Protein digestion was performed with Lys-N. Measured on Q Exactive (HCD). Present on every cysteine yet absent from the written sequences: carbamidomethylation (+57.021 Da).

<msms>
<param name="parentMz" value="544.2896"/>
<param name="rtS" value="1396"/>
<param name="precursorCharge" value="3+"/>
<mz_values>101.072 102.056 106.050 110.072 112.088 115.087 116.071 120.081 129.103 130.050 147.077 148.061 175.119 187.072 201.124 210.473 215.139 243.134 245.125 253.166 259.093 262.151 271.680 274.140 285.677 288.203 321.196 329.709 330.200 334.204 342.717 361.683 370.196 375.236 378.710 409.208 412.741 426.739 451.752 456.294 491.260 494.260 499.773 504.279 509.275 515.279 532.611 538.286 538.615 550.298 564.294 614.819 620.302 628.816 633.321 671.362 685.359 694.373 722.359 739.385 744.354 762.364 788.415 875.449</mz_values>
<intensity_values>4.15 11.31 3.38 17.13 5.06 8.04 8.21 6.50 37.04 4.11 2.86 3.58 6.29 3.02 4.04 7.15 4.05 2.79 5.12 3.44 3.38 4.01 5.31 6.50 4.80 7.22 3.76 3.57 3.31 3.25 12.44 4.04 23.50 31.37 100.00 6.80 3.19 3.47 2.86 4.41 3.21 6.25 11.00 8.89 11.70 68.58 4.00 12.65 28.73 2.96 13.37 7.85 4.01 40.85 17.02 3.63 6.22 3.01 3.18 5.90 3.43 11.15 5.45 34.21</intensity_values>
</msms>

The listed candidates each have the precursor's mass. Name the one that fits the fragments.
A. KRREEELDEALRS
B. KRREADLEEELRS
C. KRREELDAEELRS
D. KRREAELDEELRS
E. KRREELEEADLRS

It's B: KRREADLEEELRS.

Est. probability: 99%
Peak labels: 378.710 is b6^2, 628.816 is b10^2, 875.449 is y7, 375.236 is y3, 538.615 is precursor-17^3, 370.196 is b6-17^2, 633.321 is y5, 564.294 is b9^2, 538.286 is precursor-18^3, 102.056 is imm(E), 762.364 is y6, 499.773 is b8^2, 504.279 is y4, 685.359 is b11^2, 739.385 is b6-17, 245.125 is y2-17, 112.088 is imm(R-17), 285.677 is b4^2, 215.139 is internal LE-28, 262.151 is y2, 620.302 is b10-17^2, 321.196 is b5^2, 426.739 is b7-17^2, 744.354 is y6-18, 106.050 is y1, 259.093 is internal EE, 491.260 is b8-17^2, 187.072 is internal AD, 243.134 is internal LE